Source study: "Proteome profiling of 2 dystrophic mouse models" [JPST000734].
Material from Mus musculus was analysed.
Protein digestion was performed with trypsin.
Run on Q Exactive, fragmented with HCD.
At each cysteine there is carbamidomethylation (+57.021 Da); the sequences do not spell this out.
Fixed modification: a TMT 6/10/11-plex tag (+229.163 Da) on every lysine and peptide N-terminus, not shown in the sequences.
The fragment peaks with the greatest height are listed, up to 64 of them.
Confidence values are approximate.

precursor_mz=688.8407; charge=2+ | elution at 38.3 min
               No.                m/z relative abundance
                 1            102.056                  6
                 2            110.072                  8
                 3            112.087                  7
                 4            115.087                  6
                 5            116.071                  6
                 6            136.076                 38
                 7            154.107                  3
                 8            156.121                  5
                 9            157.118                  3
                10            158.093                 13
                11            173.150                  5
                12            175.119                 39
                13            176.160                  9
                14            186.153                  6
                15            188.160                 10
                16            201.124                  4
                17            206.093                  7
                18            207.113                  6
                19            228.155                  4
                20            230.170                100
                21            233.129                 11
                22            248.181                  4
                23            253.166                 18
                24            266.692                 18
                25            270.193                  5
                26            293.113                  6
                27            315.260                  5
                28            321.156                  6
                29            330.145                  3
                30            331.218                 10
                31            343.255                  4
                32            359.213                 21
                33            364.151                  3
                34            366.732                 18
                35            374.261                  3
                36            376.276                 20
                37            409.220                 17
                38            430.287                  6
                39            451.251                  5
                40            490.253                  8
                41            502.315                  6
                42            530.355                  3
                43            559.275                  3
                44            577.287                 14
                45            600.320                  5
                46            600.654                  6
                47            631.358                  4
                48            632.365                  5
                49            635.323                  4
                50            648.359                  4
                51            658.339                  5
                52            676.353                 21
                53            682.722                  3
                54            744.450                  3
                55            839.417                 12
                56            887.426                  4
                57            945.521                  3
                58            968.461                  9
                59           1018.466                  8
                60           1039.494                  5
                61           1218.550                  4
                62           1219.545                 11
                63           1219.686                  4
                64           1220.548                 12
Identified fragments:
m/z 102.056: imm E
m/z 112.087: imm R-NH3
m/z 136.076: imm Y
m/z 158.093: y1-NH3
m/z 175.119: y1
m/z 230.170: intact tag
m/z 321.156: y2-NH3
m/z 331.218: a1
m/z 359.213: b1
m/z 364.151: YEA internal
m/z 409.220: y3
m/z 490.253: b2
m/z 559.275: b3-H2O
m/z 577.287: b3
m/z 648.359: a4
m/z 658.339: b4-H2O
m/z 676.353: b4
m/z 839.417: b5
m/z 887.426: y7
m/z 968.461: b6
m/z 1018.466: y8
m/z 1039.494: b7
Candidate sequences: {"EMSVYEAYR": 0.99}
Formula: C58[13C]4H94N13[15N]O19S
Theoretical neutral mass: 1375.6645 Da
Error: +1.7 ppm
Share of listed intensity explained: 56%
Protein match: Plectin (Plec, Q9QXS1)
Protein positions: 4295-4303
Neutral mass: 1375.667 Da
Order not fixed by the main ion series: none